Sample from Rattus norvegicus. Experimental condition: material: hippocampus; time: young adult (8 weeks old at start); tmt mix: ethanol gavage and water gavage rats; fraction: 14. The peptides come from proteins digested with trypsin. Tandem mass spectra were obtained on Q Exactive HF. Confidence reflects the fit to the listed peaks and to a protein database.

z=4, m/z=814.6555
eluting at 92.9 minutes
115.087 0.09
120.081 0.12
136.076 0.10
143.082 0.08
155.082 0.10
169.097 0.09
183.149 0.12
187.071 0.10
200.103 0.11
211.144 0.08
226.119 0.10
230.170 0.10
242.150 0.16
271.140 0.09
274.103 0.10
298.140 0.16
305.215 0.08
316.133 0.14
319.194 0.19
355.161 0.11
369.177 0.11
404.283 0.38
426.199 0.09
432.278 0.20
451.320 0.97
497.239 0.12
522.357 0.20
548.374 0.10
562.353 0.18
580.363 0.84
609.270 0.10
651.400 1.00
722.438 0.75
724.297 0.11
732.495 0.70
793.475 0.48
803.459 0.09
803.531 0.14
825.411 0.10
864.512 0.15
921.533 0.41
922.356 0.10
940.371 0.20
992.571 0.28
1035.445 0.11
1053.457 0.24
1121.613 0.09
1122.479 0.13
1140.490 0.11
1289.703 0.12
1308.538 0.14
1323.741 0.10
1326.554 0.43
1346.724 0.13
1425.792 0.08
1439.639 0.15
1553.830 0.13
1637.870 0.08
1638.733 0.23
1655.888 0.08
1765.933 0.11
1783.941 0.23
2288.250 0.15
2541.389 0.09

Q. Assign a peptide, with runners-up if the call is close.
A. {"MTTFQDSELSGELQAALSGPAEAGAAAAEK(tmtpro)": "99%"}

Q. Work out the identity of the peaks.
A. [(451.320, "y1"), (580.363, "y2"), (651.400, "y3"), (722.438, "y4"), (793.475, "y5"), (864.512, "y6"), (921.533, "y7"), (992.571, "y8"), (1121.613, "y9"), (1289.703, "y11"), (1346.724, "y12"), (609.270, "b5"), (724.297, "b6"), (940.371, "b8"), (1053.457, "b9"), (1140.490, "b10"), (1326.554, "b12"), (1439.639, "b13"), (1638.733, "b15"), (562.353, "y2-H2O"), (316.133, "b3-H2O"), (922.356, "b8-H2O"), (1035.445, "b9-H2O"), (1122.479, "b10-H2O"), (1308.538, "b12-H2O"), (115.087, "int. AA-CO"), (143.082, "int. AA"), (155.082, "int. GP"), (169.097, "int. PA"), (187.071, "int. GE"), (200.103, "int. QA"), (226.119, "int. GPA"), (242.150, "int. LQ"), (271.140, "int. QAA"), (274.103, "int. SGE"), (298.140, "int. PAE"), (355.161, "int. GPAE"), (369.177, "int. PAEA"), (426.199, "int. PAEAG"), (497.239, "int. PAEAGA"), (120.081, "immonium F"), (305.215, "intact tag")]

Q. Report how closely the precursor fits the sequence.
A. Error -0.3 ppm vs. calculated m/z 814.6557.